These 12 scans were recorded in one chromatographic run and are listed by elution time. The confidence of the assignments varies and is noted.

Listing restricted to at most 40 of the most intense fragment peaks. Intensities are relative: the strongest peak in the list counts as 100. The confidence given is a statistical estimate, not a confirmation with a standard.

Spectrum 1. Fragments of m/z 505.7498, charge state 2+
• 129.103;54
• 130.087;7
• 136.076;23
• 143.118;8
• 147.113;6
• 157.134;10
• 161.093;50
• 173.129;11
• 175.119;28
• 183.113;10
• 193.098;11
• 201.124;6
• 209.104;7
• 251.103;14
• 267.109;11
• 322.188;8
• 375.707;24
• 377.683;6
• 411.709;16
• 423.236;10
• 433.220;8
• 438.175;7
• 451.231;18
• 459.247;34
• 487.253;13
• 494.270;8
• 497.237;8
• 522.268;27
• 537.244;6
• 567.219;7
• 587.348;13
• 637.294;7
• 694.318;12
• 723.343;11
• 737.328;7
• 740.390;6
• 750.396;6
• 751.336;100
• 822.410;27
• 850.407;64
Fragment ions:
157.134 → a2
161.093 → y2
209.104 → internal HA
267.109 → internal EH
423.236 → a4
433.220 → b4-H2O
451.231 → b4
494.270 → a5
497.237 → p-NH3(2+)
522.268 → b5
637.294 → b6
694.318 → b7
723.343 → a8
751.336 → b8
822.410 → a9
850.407 → b9
Match: AIEHADGGVAA (confident)
Precursor mass error: +2.1 ppm
Source protein: Glutathione synthetase (GSS, P48637)
Location: 453-463
Specificity: one end was not made by the enzyme

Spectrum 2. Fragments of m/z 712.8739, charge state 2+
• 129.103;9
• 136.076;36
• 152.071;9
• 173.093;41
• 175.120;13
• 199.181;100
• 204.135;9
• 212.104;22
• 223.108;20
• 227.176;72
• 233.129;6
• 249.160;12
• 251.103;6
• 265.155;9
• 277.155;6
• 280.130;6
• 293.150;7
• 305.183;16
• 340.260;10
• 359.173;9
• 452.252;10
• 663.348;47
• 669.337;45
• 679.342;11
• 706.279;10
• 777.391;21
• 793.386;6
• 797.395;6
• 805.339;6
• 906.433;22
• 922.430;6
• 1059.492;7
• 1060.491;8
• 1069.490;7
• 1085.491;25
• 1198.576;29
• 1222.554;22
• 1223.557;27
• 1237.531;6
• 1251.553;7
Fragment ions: none
Match: no peptide assigned

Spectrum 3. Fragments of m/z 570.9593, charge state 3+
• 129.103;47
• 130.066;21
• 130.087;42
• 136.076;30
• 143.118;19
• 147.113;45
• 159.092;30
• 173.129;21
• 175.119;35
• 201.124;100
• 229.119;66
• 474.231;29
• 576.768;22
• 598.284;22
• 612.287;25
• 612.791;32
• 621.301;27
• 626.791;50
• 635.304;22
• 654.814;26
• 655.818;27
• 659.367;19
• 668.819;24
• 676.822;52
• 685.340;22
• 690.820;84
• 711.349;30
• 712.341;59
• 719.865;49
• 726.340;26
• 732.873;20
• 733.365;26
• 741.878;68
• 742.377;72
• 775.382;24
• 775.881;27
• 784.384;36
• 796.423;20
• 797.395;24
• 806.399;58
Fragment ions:
129.103 → y1-H2O
130.087 → y1-NH3
147.113 → y1
201.124 → a2
229.119 → b2
612.791 → y11-NH3(2+)
621.301 → y11(2+)
676.822 → y12-NH3(2+)
685.340 → y12(2+)
732.873 → y13-H2O(2+)
733.365 → y13-NH3(2+)
741.878 → y13(2+)
742.377 → y13(2+) isotope
797.395 → y14-H2O(2+)
806.399 → y14(2+)
Match: VELQAQTTTLEQAIK, carrying a calcium ion in place of two protons (+37.947 Da) at an undetermined site (tentative)

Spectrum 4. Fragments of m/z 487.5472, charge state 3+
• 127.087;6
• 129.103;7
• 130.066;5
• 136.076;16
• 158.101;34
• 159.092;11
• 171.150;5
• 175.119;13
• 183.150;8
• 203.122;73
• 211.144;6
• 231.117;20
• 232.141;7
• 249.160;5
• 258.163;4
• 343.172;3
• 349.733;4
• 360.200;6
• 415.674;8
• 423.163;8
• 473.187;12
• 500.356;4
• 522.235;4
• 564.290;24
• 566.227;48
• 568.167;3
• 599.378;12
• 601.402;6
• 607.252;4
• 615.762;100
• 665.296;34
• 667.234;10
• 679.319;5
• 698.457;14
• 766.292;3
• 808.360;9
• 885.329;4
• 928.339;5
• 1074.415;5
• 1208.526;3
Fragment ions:
159.092 → imm(W)
175.119 → y1
203.122 → a2
231.117 → b2
232.141 → y2
343.172 → y3-NH3
360.200 → y3
423.163 → internal VWD[Cation:Na]
473.187 → y8(2+)
522.235 → internal VVWD[Cation:Na]
564.290 → y5
566.227 → y9(2+)
568.167 → internal WD[Cation:Na]ED
607.252 → y10-NH3(2+)
615.762 → y10(2+)
665.296 → y11(2+)
679.319 → y6
808.360 → y7
928.339 → y8-NH3
Match: MVVWDEDGFQGR with a sodium ion in place of a proton (+21.982 Da) (unlocalised) (fairly confident)
Source protein: Beta-crystallin A4 (CRYBA4, P53673)
Location: 14-25

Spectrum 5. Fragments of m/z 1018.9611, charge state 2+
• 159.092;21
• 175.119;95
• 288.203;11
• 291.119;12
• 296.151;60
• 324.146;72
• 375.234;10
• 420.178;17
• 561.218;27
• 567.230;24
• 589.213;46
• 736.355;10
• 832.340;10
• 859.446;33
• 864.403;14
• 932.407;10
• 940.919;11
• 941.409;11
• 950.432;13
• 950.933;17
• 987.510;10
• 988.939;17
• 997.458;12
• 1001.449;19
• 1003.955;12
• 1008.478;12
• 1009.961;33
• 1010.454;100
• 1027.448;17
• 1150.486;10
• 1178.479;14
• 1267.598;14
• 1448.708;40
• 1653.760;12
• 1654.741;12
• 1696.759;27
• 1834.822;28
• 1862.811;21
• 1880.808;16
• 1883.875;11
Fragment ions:
159.092 → imm(W)
175.119 → y1
288.203 → y2
296.151 → a2
324.146 → b2
375.234 → y3
420.178 → b3-H2O
561.218 → a4
589.213 → b4
859.446 → y7
950.432 → y15(2+)
950.933 → y15(2+) isotope
987.510 → y8
1009.961 → p-H2O(2+)
1010.454 → p-NH3(2+)
1150.486 → a9
1178.479 → b9
1448.708 → y12
1696.759 → y14-NH3
1834.822 → a15
1862.811 → b15
Match: HWNEWGAFQPQMQSLR and a sodium ion in place of a proton (+21.982 Da), position not fixed by the fragments (fairly confident)
Source protein: Beta-crystallin B1 (CRYBB1, P53674)
Location: 215-230

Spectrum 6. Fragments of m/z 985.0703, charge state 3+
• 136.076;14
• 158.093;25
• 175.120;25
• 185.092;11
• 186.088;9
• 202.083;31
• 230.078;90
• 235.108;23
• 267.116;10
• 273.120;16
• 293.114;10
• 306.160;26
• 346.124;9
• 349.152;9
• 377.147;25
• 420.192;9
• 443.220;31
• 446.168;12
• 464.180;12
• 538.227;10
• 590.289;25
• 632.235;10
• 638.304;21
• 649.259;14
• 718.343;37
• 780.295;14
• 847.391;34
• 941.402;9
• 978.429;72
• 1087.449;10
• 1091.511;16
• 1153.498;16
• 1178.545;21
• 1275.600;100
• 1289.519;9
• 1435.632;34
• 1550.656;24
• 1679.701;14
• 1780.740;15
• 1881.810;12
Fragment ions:
136.076 → imm(Y)
158.093 → y1-NH3
175.120 → y1
185.092 → internal PS
186.088 → internal GQ
202.083 → a2
230.078 → b2
235.108 → internal FS
273.120 → internal SGQ
293.114 → internal YE
306.160 → y2
346.124 → internal TED
349.152 → a3
377.147 → b3
420.192 → internal FSGQ
443.220 → y3
446.168 → b4-H2O
464.180 → b4
590.289 → y4
632.235 → b6-NH3
638.304 → y10(2+)
649.259 → b6
718.343 → y5
780.295 → b7
847.391 → y6
941.402 → y15(2+)
978.429 → y7
1087.449 → y17(2+)
1091.511 → y8
1178.545 → y9
1275.600 → y10
1435.632 → y11
1550.656 → y12
1679.701 → y13
1780.740 → y14
1881.810 → y15
Match: [Carbamidomethyl]-GDFSGQMYETTEDC[Carbamidomethyl]PSIMEQFHMR (leaning)

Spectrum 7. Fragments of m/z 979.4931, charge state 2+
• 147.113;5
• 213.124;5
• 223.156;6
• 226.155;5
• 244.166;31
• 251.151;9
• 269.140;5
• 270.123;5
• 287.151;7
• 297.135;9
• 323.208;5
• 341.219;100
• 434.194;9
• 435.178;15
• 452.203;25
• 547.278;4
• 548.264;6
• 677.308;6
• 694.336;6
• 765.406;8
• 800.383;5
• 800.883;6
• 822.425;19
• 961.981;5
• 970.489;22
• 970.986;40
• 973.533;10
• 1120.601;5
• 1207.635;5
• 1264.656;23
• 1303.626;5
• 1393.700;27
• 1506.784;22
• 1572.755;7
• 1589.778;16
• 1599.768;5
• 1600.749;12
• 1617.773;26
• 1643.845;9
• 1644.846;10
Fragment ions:
147.113 → y1
223.156 → internal HL-CO
226.155 → y2-H2O
244.166 → y2
251.151 → internal HL
287.151 → a2
297.135 → b2-H2O
323.208 → y3-H2O
341.219 → y3
434.194 → b3-H2O
435.178 → b3-NH3
452.203 → b3
547.278 → b4-H2O
548.264 → b4-NH3
677.308 → b5-NH3
694.336 → b5
800.383 → b14-H2O(2+)
800.883 → b14-NH3(2+)
822.425 → y15(2+)
970.489 → p-H2O(2+)
970.986 → p-NH3(2+)
973.533 → y9
1120.601 → y10
1207.635 → y11
1264.656 → y12
1393.700 → y13
1506.784 → y14
1589.778 → a14
1599.768 → b14-H2O
1600.749 → b14-NH3
1617.773 → b14
1643.845 → y15
1644.846 → y15 isotope
Match: QWHLEGSFPVLATEPPK + a sodium ion in place of a proton (+21.982 Da) (site open) (fairly confident)
Source protein: Beta-crystallin B1 (CRYBB1, P53674)
Location: 236-252

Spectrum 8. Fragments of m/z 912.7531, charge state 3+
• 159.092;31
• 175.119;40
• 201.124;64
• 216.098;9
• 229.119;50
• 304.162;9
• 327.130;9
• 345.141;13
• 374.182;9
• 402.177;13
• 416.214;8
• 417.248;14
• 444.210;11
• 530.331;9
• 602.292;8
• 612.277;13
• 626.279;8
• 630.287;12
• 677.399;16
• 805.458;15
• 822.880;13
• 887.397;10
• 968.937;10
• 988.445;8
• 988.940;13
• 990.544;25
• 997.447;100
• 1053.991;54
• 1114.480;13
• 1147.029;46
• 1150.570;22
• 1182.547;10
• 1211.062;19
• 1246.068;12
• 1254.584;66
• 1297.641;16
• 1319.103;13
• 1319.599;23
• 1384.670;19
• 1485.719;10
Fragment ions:
159.092 → imm(W)
175.119 → y1
201.124 → a2
216.098 → internal SGA
229.119 → b2
304.162 → y2
345.141 → internal ESGA
402.177 → internal SGAW
416.214 → a5
417.248 → y3
444.210 → b5
530.331 → y4
602.292 → a6
612.277 → b6-H2O
626.279 → b11(2+)
630.287 → b6
677.399 → y5
805.458 → y6
887.397 → y14(2+)
968.937 → y15(2+)
988.445 → y16-H2O(2+)
988.940 → y16-NH3(2+)
990.544 → y8
997.447 → y16(2+)
1053.991 → y17(2+)
1114.480 → b10
1147.029 → y18(2+)
1150.570 → y9
1182.547 → y19(2+)
1211.062 → y20(2+)
1246.068 → y21-NH3(2+)
1254.584 → y21(2+)
1297.641 → y10
1319.103 → y22(2+)
1319.599 → y22(2+) isotope
1384.670 → y11
1485.719 → y12
Match: VESGAWIGYEHTSFC[Carbamidomethyl]GQQFILER and a sodium ion in place of a proton (+21.982 Da), position not fixed by the fragments (fairly confident)
Source protein: Beta-crystallin A3 (CRYBA1, P05813)
Location: 68-90

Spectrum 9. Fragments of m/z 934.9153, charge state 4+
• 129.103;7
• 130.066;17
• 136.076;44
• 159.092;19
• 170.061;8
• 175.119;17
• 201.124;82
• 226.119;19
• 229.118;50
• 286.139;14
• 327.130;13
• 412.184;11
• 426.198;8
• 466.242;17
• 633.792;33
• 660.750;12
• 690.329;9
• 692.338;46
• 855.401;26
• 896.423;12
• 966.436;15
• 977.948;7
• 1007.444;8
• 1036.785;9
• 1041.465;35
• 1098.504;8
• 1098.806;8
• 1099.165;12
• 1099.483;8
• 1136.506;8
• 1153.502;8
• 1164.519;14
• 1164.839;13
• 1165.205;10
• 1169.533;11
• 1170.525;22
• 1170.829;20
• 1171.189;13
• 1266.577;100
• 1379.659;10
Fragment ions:
136.076 → imm(Y)
159.092 → imm(W)
175.119 → y1
201.124 → a2
226.119 → internal PQ
229.118 → b2
286.139 → b3
412.184 → internal PQGE
426.198 → b5-H2O
466.242 → y3
633.792 → y10(2+)
690.329 → y11(2+)
692.338 → y5
855.401 → y6
966.436 → y7-H2O
1041.465 → y8
1169.533 → y9
1266.577 → y10
1379.659 → y11
Match: VEGGTWAVYERPNFAGYMYILPQGEYPEYQR + an iron(III) ion in place of three protons (+52.911 Da) (site open) (tentative)

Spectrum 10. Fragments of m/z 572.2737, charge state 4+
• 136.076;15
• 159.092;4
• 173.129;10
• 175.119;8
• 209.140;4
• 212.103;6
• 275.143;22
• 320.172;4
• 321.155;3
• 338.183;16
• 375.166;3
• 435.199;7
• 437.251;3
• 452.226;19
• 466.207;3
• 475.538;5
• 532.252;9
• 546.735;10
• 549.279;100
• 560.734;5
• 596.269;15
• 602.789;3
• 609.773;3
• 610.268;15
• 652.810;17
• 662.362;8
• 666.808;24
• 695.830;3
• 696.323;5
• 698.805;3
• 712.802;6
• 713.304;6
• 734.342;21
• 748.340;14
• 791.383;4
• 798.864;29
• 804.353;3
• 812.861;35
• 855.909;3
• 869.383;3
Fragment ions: none
Match: unassigned

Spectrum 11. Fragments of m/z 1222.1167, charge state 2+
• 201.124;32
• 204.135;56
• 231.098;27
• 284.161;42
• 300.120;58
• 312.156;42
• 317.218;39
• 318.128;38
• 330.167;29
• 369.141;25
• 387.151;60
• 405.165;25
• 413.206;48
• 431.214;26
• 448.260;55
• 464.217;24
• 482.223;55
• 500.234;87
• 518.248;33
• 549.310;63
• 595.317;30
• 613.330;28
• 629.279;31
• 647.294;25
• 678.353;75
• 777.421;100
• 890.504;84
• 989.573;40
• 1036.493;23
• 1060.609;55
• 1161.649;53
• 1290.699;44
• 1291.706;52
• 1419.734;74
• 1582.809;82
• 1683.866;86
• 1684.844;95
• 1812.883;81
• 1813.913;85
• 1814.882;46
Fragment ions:
201.124 → b2
204.135 → y2
231.098 → internal TE
284.161 → b3-H2O
300.120 → internal STE-H2O
312.156 → internal ESI-H2O
317.218 → y3
318.128 → internal STE
330.167 → internal ESI
405.165 → internal STES
413.206 → b4-H2O
431.214 → b4
448.260 → y4
500.234 → b5-H2O
518.248 → b5
549.310 → y5
678.353 → y6
777.421 → y7
890.504 → y8
989.573 → y9
1060.609 → y10
1161.649 → y11
1290.699 → y12
1291.706 → y12 isotope
1419.734 → y13
1582.809 → y14
1683.866 → y15
1812.883 → y16
Match: ISTESIQ[Deamidated]TYEETAVIVETMIGK (leaning); alternatively ISTESIQTYEETAVIVETMIGK picked at isotope +1 (doubtful)
Either deamidation, or the instrument picked a heavier isotope.
Source protein: Filensin (BFSP1, Q12934)
Location: 631-652

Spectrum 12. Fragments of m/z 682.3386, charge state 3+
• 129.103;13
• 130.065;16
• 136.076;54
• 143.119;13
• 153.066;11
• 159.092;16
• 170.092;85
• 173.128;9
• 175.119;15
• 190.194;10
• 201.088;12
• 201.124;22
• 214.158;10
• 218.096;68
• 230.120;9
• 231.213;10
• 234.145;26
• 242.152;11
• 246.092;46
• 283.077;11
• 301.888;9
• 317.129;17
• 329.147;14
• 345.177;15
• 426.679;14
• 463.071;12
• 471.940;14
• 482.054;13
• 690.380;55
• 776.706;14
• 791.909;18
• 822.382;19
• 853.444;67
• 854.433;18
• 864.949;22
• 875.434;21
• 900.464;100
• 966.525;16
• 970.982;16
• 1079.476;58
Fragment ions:
129.103 → y1-H2O
136.076 → imm(Y)
218.096 → a2
234.145 → y2
242.152 → internal QI
246.092 → b2
317.129 → b3
345.177 → y3-NH3
690.380 → y6
822.382 → b7
853.444 → y7
864.949 → y14(2+)
900.464 → y15(2+)
966.525 → y8
1079.476 → b9
Match: NMAEQIIQEIYSQIQSK with a sodium ion in place of a proton (+21.982 Da) (unlocalised) (tentative)

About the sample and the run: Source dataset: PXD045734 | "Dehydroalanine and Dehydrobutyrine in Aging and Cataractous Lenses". The biological source of the sample is Homo sapiens. Conditions of this sample: material: lens fiber cells; extract: urea-insoluble fraction. Proteolysis: trypsin. Data were collected with HCD fragmentation on Q Exactive.